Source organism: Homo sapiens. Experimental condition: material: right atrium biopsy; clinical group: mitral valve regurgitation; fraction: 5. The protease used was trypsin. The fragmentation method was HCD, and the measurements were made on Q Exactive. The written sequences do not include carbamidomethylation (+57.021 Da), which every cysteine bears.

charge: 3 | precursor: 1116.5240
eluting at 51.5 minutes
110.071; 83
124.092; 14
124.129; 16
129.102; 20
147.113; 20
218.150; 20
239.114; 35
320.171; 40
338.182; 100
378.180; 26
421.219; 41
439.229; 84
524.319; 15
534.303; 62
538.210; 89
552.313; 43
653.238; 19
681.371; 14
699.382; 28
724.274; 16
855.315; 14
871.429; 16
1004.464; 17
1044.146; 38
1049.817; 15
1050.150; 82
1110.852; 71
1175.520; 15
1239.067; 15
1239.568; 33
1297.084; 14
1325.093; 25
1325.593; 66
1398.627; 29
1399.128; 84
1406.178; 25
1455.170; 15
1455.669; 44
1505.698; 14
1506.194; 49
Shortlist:
1. SLHTLFGDKLCTVATLRETYGEMADCCAK (prob. 0.90)
Modifications: only the fixed ones
Elemental formula: C141H227N39O47S4
Calculated monoisotopic mass: 3346.5454 Da
Mass error: +1.4 ppm
Explained intensity: 82%
Protein: Albumin (ALB, P02768)
Labelled peaks:
110.071 H immonium
129.102 y1-H2O
147.113 y1
218.150 y2
239.114 int(HT)
320.171 b3-H2O
338.182 b3
378.180 y3
421.219 b4-H2O
439.229 b4
524.319 a5
534.303 b5-H2O
538.210 y4
552.313 b5
653.238 y5
681.371 b6-H2O
699.382 b6
724.274 y6
855.315 y7
871.429 b8
1049.817 y27+++
1110.852 precursor-NH3+++
1239.067 y21++
1239.568 y21++ isotope
1325.093 y23++
1325.593 y23++ isotope
1398.627 y24++
1399.128 y24++ isotope
1455.170 y25++
1455.669 y25++ isotope
1505.698 y26++